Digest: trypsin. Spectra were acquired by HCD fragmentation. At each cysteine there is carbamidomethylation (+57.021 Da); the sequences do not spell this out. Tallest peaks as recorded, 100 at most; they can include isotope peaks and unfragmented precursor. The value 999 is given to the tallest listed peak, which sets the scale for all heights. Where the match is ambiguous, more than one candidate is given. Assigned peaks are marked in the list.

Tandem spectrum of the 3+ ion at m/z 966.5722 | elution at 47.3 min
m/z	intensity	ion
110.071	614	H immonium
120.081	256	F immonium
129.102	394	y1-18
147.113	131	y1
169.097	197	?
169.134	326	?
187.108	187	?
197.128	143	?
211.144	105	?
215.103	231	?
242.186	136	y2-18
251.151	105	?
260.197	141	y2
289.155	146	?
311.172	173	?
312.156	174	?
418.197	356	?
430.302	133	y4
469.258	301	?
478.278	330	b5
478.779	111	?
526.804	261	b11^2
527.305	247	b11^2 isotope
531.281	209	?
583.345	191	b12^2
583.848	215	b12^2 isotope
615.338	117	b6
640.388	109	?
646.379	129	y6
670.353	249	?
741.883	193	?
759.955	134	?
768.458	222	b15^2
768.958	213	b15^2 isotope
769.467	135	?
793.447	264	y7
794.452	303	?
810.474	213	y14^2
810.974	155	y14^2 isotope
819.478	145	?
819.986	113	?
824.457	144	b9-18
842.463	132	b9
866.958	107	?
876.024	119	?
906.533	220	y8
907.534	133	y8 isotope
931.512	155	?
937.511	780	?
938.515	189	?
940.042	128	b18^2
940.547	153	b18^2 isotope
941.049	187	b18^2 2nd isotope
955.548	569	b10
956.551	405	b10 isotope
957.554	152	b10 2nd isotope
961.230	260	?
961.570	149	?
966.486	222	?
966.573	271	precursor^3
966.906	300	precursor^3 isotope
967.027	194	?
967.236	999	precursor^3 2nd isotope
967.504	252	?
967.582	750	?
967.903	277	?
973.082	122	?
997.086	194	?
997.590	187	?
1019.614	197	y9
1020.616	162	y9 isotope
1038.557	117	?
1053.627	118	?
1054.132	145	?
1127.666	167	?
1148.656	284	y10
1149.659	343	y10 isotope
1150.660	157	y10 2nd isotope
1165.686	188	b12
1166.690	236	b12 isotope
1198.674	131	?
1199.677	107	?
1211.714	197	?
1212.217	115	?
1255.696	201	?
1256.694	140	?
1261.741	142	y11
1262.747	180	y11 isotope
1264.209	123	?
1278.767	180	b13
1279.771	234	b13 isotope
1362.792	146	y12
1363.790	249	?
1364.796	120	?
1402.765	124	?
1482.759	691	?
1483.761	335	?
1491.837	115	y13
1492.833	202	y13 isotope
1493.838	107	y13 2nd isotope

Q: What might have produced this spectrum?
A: GIGIHHGGLLPILKETIEILFSEGLIK, firm, 99%

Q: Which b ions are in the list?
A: b5, b6, b9, b10, b11, b12, b13, b15 and b18.

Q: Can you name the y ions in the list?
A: y1, y2, y4, y6, y7, y8, y9, y10, y11, y12, y13 and y14.

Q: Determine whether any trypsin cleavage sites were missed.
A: 1 (after K14).